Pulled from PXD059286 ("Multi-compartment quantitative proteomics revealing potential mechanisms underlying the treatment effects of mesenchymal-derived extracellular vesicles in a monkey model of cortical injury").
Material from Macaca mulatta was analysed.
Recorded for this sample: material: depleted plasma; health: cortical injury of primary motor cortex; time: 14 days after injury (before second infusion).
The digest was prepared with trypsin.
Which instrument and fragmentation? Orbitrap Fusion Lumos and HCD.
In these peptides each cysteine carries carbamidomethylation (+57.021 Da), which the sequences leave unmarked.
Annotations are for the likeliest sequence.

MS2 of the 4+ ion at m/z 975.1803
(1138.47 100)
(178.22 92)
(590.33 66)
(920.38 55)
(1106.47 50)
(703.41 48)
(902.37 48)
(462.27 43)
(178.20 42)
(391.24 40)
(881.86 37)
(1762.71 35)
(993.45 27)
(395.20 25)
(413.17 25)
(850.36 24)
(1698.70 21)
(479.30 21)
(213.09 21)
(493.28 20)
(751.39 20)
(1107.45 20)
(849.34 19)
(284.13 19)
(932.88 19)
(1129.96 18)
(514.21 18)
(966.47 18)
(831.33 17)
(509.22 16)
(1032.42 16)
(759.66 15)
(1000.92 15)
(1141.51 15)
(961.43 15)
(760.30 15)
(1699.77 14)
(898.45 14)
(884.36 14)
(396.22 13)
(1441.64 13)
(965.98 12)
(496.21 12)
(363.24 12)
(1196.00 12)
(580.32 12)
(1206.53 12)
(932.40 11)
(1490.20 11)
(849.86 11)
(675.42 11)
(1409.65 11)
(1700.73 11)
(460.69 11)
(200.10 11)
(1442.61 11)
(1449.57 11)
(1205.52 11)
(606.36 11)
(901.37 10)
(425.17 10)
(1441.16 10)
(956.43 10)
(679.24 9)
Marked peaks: 284.13 internal PDA, 391.24 internal PPPV, 395.20 y3, 396.22 internal PVAQ, 413.17 internal PDAE, 462.27 internal PPPVA, 493.28 internal PPVAQ, 514.21 internal PDAET, 580.32 y5, 590.33 internal PPPVAQ, 606.36 internal PPVAQL, 679.24 b7, 751.39 y7, 760.30 b8-18, 831.33 b9-18, 849.34 b9, 849.86 y15-64^2, 881.86 y15^2, 898.45 y8, 902.37 b10-18, 920.38 b10, 932.40 y16^2, 993.45 y27^3, 1032.42 y18^2, 1106.47 y20-64^2, 1129.96 y20-17^2, 1138.47 y20^2, 1205.52 y10, 1206.53 y10+i, 1441.16 y26^2, 1449.57 y12, 1762.71 y15
Rank 1: CSGTEGSVAAPPPVAQLPDAETPSEEDCM[+15.9949]FGNGKGYR
Assignment confidence: 0.90
Formula: C162H249N45O61S3 | Calculated mass: 3896.6928 Da | Mass error: -0.2 ppm | Bonds covered: 14 of 36 | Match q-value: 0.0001 | Organism: Macaca mulatta | Neutral mass: 3896.692 Da | Residues whose order the peaks leave open: C1-S7, V8-A9, P12-L17, P18-D19, A20-E21, P23-E25, E26-D27, C28-M29, G31-N32, G33-K34, G35-R37